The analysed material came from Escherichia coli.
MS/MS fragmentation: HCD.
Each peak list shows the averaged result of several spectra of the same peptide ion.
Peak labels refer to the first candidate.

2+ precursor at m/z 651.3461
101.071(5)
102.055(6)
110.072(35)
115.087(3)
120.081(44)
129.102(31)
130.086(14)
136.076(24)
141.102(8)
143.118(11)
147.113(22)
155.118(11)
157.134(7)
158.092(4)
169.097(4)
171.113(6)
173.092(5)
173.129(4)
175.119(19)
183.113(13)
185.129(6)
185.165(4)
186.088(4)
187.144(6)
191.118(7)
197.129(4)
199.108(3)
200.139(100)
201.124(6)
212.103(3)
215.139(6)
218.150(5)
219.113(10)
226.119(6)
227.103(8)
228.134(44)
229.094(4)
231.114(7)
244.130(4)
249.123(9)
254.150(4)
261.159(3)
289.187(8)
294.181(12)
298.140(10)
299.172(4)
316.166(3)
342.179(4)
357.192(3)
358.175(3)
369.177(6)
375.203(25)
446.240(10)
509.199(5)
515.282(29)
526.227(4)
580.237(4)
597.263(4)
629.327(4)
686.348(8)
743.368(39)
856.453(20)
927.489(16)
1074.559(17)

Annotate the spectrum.
147.113 y1, 218.150 y2, 289.187 y3, 515.282 y5, 629.327 y6, 686.348 y7, 743.368 y8, 856.453 y9, 927.489 y10, 1074.559 y11, 228.134 b2, 375.203 b3, 446.240 b4, 129.102 y1-H2O, 130.086 y1-NH3, 201.124 y2-NH3, 357.192 b3-H2O, 358.175 b3-NH3, 200.139 a2, 143.118 IG-CO internal, 157.134 AI-CO internal, 171.113 IG internal, 185.129 AI internal, 191.118 FA-CO internal, 199.108 PE-CO internal, 212.103 NP internal, 219.113 FA internal, 227.103 PE internal, 229.094 GGN internal, 261.159 IF internal, 298.140 PEA internal, 299.172 AIGG internal, 342.179 IGGN internal, 369.177 PEAA internal, 102.055 E immonium, 120.081 F immonium

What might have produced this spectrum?
NIFAIGGNPEAAK (near certain)